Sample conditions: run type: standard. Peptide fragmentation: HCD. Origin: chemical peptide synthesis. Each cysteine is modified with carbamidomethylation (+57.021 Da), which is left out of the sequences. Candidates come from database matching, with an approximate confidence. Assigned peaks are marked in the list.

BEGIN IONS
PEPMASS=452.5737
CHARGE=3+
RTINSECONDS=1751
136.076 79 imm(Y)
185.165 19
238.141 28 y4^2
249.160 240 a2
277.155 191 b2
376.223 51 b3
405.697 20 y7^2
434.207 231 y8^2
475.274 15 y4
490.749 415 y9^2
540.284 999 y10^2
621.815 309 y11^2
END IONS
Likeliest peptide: IYVIGGYDGRSR 99%
Mods: none; Molecular formula: C60H94N18O18; Monoisotopic mass: 1354.6993 Da; Precursor error: -0.1 ppm; Order not shown by the fragments: G6-D8, G9-R12